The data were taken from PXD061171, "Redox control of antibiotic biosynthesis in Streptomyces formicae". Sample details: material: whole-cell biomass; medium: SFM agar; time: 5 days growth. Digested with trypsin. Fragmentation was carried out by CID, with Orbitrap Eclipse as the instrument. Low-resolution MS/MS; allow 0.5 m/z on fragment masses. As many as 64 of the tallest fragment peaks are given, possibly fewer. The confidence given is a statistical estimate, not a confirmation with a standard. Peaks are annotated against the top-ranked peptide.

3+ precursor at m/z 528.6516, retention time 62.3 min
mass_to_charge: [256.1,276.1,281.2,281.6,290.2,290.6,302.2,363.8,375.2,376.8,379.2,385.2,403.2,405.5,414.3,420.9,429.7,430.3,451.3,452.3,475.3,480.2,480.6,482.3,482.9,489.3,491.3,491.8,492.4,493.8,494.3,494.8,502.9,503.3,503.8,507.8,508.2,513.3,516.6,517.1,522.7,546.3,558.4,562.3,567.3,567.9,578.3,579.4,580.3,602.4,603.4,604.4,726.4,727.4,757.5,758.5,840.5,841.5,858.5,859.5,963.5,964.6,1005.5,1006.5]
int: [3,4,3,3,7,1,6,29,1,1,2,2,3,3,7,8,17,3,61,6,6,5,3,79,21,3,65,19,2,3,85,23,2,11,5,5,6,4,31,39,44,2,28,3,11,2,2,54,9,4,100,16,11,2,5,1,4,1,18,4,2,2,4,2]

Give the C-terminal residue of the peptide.
K, that is, lysine.

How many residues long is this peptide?
9 amino acid residues.

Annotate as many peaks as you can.
m/z 451.3: y(1)
m/z 579.4: y(2)
m/z 290.2: y(2)^2
m/z 726.4: y(3)
m/z 363.8: y(3)^2
m/z 414.3: y(4)^2
m/z 491.3: y(6)^2
m/z 475.3: b(2)
m/z 603.4: b(3)
m/z 757.5: b(5)
m/z 858.5: b(6)
m/z 429.7: b(6)^2
m/z 1005.5: b(7)
m/z 503.3: b(7)^2
m/z 567.3: b(8)^2
m/z 562.3: y(2)-17
m/z 963.5: y(6)-18
m/z 482.3: y(6)-18^2
m/z 840.5: b(6)-18
m/z 420.9: b(6)-18^2
m/z 494.3: b(7)-18^2
m/z 558.4: b(8)-18^2
m/z 522.7: precursor-18^3
m/z 452.3: y(1) isotope
m/z 580.3: y(2) isotope
m/z 604.4: b(3) isotope
m/z 727.4: y(3) isotope
m/z 758.5: b(5) isotope
m/z 859.5: b(6) isotope
m/z 964.6: y(6)-18 isotope
m/z 1006.5: b(7) isotope

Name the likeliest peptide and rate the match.
[+304.2071]-GIQPGTFQK[+304.2071]
Estimated confidence: 99%
Also possible: -

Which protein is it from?
Conserved membrane protein in copper uptake, YcnI (KY5_3980, A0A291QBQ3), residues 117 to 125.